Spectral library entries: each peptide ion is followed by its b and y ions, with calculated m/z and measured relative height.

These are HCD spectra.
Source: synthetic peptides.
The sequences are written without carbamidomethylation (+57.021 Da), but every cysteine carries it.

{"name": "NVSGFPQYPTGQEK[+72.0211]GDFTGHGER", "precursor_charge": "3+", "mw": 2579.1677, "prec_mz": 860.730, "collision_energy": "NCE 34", "ions": [[175.119, 622, "y1"], [214.119, 966, "b2"], [358.172, 152, "b4"], [361.183, 361, "y3"], [488.218, 85, "y9++"], [498.242, 116, "y4"], [505.241, 182, "b5"], [555.263, 220, "y5"], [602.293, 79, "b6"], [656.311, 225, "y6"], [745.337, 96, "y13++"], [795.861, 145, "y14++"], [803.379, 324, "y7"], [803.381, 324, "b14++"], [844.387, 803, "y15++"], [918.406, 221, "y8"], [925.919, 469, "y16++"], [975.428, 828, "y9"], [1038.474, 477, "y18++"], [1175.544, 288, "y10"], [1304.587, 365, "y11"], [1432.645, 101, "y12"], [1489.667, 285, "y13"], [1590.714, 173, "y14"], [1687.767, 1000, "y15"], [1850.830, 100, "y16"]]}

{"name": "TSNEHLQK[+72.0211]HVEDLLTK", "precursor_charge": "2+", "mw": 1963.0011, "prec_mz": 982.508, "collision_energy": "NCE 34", "ions": [[147.113, 147, "y1"], [248.160, 305, "y2"], [361.245, 166, "y3"], [474.329, 150, "y4"], [569.231, 324, "b5"], [574.278, 249, "b9++"], [589.356, 137, "y5"], [623.812, 134, "b10++"], [682.315, 165, "b6"], [688.334, 80, "b11++"], [718.398, 130, "y6"], [745.847, 1000, "b12++"], [766.925, 90, "y12++"], [802.389, 310, "b13++"], [810.374, 174, "b7"], [817.467, 104, "y7"], [858.931, 85, "b14++"], [954.525, 138, "y8"], [1010.490, 202, "b8"], [1147.549, 172, "b9"], [1395.784, 83, "y11"], [1490.687, 179, "b12"]]}

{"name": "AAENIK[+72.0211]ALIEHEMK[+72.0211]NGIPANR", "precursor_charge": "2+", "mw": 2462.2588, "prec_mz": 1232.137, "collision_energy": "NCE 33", "ions": [[143.081, 100, "b2"], [175.119, 476, "y1"], [272.124, 95, "b3"], [386.167, 256, "b4"], [457.252, 1000, "y4"], [499.251, 212, "b5"], [770.404, 95, "b7"], [941.516, 131, "y8"], [1072.557, 200, "y9"], [1201.599, 316, "y10"], [1338.658, 318, "y11"], [1467.701, 235, "y12"], [1580.785, 191, "y13"], [1764.906, 112, "y15"]]}

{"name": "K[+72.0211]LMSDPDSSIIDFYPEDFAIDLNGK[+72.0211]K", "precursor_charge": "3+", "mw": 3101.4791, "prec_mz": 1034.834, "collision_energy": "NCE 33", "ions": [[147.113, 403, "y1"], [314.207, 450, "b2"], [631.377, 262, "y5"], [647.307, 391, "b5"], [746.404, 583, "y6"], [859.488, 321, "y7"], [930.525, 281, "y8"], [1418.716, 1000, "y12"]]}